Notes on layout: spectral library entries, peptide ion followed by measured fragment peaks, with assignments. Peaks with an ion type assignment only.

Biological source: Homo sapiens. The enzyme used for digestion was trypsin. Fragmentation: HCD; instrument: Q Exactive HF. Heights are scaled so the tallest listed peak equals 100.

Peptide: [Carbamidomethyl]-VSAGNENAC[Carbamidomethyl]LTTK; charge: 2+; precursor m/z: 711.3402
129.102   100% "a1"
147.113   4% "y1"
159.077   2% "internal SA"
216.134   15% "a2"
226.118   22% "b2-H2O"
244.129   16% "b2"
248.161   3% "y2"
297.156   16% "b3-H2O"
349.207   7% "y3"
372.190   2% "b4"
462.293   5% "y4"
622.321   8% "y5"
693.356   4% "y6"
702.822   3% "parent-NH3++"
807.401   8% "y7"
936.434   4% "y8"
1050.491   3% "y9"
1090.494   3% "y10-NH3"
1107.507   11% "y10"
1160.553   3% "y11-H2O"
1178.549   13% "y11"
1265.576   8% "y12"
Probability correct: 85%

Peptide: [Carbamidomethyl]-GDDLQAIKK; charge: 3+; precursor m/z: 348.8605
101.071   25% "Imm-Q"
129.102   94% "y1-H2O"
130.086   25% "y1-NH3"
147.113   43% "y1"
201.123   100% "internal DL-CO"
202.082   13% "a2"
229.118   15% "internal DL"
230.077   12% "b2"
231.062   9% "internal DD"
242.150   10% "internal LQ"
242.185   12% "internal IK"
275.208   30% "y2"
285.684   27% "y5-NH3++"
294.198   9% "y5++"
313.186   9% "internal LQA"
345.103   25% "b3"
350.739   29% "y6++"
388.291   15% "y3"
399.741   10% "y7-NH3++"
408.254   35% "y7++"
459.330   44% "y4"
465.766   8% "y8++"
570.360   26% "y5-NH3"
587.383   27% "y5"
Probability correct: 85%